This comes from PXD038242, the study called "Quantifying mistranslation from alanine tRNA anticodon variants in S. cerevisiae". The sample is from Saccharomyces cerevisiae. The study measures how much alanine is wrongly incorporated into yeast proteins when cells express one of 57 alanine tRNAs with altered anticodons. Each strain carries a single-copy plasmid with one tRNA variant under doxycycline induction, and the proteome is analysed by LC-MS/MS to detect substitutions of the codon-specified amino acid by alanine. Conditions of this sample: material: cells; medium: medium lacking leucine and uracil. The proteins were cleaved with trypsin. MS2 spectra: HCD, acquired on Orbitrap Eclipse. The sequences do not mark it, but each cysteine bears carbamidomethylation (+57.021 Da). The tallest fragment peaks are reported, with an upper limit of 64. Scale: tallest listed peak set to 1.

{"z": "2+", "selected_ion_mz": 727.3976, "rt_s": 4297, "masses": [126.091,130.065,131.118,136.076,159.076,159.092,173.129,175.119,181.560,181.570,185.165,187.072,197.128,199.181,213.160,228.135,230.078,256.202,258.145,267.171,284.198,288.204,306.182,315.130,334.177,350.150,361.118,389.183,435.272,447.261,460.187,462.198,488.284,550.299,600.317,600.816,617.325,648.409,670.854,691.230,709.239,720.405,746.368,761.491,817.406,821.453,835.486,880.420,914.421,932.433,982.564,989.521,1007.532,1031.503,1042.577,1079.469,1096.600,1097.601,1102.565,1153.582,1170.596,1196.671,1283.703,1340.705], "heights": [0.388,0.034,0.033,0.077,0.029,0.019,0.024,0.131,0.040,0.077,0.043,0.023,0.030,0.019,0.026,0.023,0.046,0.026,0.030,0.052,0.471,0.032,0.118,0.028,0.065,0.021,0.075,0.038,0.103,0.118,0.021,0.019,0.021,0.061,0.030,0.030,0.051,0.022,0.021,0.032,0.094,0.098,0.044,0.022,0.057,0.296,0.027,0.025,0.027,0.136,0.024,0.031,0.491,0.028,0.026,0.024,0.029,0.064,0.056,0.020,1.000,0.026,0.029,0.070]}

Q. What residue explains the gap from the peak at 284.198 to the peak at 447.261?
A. The residue matching the gap of 163.063 is tyrosine (Y), residue mass 163.063.

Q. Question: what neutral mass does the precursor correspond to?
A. M = (m/z − 1.00728) × 2 = 1452.781 Da.

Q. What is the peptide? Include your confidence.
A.
- IK[+42.0106]YWTK[+42.0106]DFIR (prob. 90%)

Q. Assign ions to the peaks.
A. 126.091 imm. K(ac)-NH3; 136.076 imm. Y; 159.092 imm. W; 175.119 y_1+; 256.202 a_2+; 267.171 b_2-NH3+; 284.198 b_2+; 288.204 y_2+; 306.182 K[+42.0106]Y-CO internal; 334.177 K[+42.0106]Y internal; 350.150 YW internal; 435.272 y_3+; 447.261 b_3+; 550.299 y_4+; 670.854 y_9++; 720.405 y_5+; 821.453 y_6+; 989.521 y_7-H2O+; 1007.532 y_7+; 1170.596 y_8+; 1340.705 y_9+

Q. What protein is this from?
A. NAD(+) kinase (UTR1, P21373), residues 189 to 198.

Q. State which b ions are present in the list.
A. b2 and b3.

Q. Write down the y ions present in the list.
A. y1, y2, y3, y4, y5, y6, y7, y8 and y9.